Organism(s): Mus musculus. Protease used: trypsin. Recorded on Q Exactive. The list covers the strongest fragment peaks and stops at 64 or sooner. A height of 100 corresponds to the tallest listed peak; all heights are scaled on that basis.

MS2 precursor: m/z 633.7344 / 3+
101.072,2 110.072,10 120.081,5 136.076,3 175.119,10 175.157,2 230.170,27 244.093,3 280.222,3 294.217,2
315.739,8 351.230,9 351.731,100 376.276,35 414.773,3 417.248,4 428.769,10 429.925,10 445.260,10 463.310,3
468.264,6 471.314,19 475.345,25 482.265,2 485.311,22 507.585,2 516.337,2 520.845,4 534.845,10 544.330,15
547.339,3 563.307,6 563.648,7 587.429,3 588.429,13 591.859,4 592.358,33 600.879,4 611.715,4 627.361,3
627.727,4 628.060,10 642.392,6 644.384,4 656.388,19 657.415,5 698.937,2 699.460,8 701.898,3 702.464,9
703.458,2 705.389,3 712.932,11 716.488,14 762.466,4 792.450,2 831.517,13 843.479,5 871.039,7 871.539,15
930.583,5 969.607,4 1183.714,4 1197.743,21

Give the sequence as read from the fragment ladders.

Charge 3+ and m/z 633.7344 put the neutral mass of the precursor at 1898.181 Da.

y series | from C-terminus | start H2O + H+ (19.018):
y1 376.276: +357.258 = K(+229.16)
y2 475.345: +99.069 = V
y3 588.429: +113.084 = L/I
y4 716.488: +128.059 = Q
y5 831.517: +115.029 = D
y6 930.583: +99.066 = V
y 1197.743: +267.160 = a stretch that the mass alone does not identify
Delta (MH+ - last y): 701.45 = perhaps D + K(+229.16), after taking off the terminal +229.16 (order unknown)

b series | from N-terminus | start H+ (1.007):
b1 587.429: +586.422 = K(+229.16) with the terminal +229.16
b 969.607: +382.178 = a stretch that the mass alone does not identify
b 1183.714: +214.107 = perhaps D + V (order unknown)

Joining the ladders at b 587.429 and y 1197.743: 115.02 = D

So far the sequence reads (tmt)-K(tmt)D[267.160]VDQLVK(tmt), with masses in place of the unread parts. Read L as L or I.

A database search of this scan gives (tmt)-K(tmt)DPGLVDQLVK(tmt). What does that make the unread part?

PGL weighs 267.158, for the gap of 267.160.
The peptide's calculated mass is 1898.181 Da.

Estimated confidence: 0.99
Annotated peaks:
mz,ion
351.731,b2++
376.276,y1+
592.358,b7++
230.170,cleaved tag
475.345,y2+
485.311,b5++
1197.743,y9+
656.388,b8++
716.488,y4+
588.429,y3+
831.517,y5+
712.932,b9++
628.060,parent-NH3+++
428.769,b4++
534.845,b6++
699.460,y4-NH3+
930.583,y6+
762.466,b10++
1183.714,b7+
969.607,b5+
627.727,parent-H2O+++
587.429,b1+
244.093,DQ internal
101.072,Q immonium
294.217,b1++
482.265,PGLVD internal